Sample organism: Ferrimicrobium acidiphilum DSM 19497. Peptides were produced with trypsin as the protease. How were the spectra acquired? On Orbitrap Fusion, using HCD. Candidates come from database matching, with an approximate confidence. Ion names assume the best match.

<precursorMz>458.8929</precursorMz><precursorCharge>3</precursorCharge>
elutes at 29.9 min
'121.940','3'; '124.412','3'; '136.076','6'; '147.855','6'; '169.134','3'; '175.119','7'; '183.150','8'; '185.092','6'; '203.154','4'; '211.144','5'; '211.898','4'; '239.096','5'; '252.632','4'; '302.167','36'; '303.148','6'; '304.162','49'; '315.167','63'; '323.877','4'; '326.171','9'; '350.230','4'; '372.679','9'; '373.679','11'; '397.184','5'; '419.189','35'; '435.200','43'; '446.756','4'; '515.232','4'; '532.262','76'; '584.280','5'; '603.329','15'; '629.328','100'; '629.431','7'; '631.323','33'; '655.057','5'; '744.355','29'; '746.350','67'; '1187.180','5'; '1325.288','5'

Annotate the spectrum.
175.119	y1
304.162	y2
419.189	y3
629.328	y5
315.167	y5²⁺
744.355	y6
372.679	y6²⁺
435.200	b3
631.323	b5
746.350	b6
373.679	b6²⁺
303.148	b2-NH3
515.232	b4-NH3
603.329	a5
183.150	int PL-CO
211.144	int PL
326.171	int DPL
136.076	imm(Y)

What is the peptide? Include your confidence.
YRN(+0.98)PVDPLDER 98%